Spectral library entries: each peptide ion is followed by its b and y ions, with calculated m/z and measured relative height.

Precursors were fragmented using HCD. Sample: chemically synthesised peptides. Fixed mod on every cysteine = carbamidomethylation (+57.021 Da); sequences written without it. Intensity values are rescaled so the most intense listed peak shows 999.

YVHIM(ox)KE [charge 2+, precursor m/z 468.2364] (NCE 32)
MZ 148.060, intensity 318, annotation y1; MZ 263.139, intensity 182, annotation b2; MZ 276.155, intensity 272, annotation y2; MZ 337.171, intensity 999, annotation y5++; MZ 386.705, intensity 212, annotation y6++; MZ 394.710, intensity 45, annotation b6++; MZ 400.198, intensity 681, annotation b3; MZ 423.191, intensity 515, annotation y3
MZ 513.282, intensity 166, annotation b4; MZ 536.275, intensity 348, annotation y4; MZ 660.317, intensity 91, annotation b5; MZ 673.334, intensity 772, annotation y5; MZ 772.402, intensity 106, annotation y6; MZ 788.412, intensity 30, annotation b6

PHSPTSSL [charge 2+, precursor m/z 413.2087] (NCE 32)
MZ 110.071, intensity 100, annotation imm H; MZ 132.102, intensity 709, annotation y1; MZ 219.134, intensity 500, annotation y2; MZ 235.119, intensity 999, annotation b2; MZ 322.151, intensity 360, annotation b3; MZ 520.251, intensity 90, annotation b5; MZ 607.283, intensity 90, annotation b6; MZ 694.315, intensity 90, annotation b7

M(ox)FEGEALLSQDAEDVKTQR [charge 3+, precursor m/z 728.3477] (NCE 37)
MZ 175.119, intensity 310, annotation y1; MZ 266.664, intensity 40, annotation y4++; MZ 295.111, intensity 569, annotation b2; MZ 303.178, intensity 180, annotation y2; MZ 316.198, intensity 50, annotation y5++; MZ 373.711, intensity 40, annotation y6++; MZ 404.225, intensity 559, annotation y3; MZ 424.154, intensity 460, annotation b3
MZ 473.751, intensity 100, annotation y8++; MZ 481.175, intensity 50, annotation b4; MZ 531.265, intensity 70, annotation y9++; MZ 532.320, intensity 549, annotation y4; MZ 595.294, intensity 70, annotation y10++; MZ 610.218, intensity 50, annotation b5; MZ 631.389, intensity 999, annotation y5; MZ 638.810, intensity 220, annotation y11++
MZ 681.255, intensity 110, annotation b6; MZ 695.352, intensity 130, annotation y12++; MZ 746.416, intensity 559, annotation y6; MZ 751.894, intensity 30, annotation y13++; MZ 787.413, intensity 20, annotation y14++; MZ 794.339, intensity 70, annotation b7; MZ 875.458, intensity 440, annotation y7; MZ 880.445, intensity 20, annotation y16++
MZ 907.423, intensity 20, annotation b8; MZ 946.495, intensity 689, annotation y8; MZ 1061.522, intensity 689, annotation y9; MZ 1189.581, intensity 270, annotation y10; MZ 1276.613, intensity 889, annotation y11; MZ 1389.697, intensity 320, annotation y12; MZ 1502.781, intensity 60, annotation y13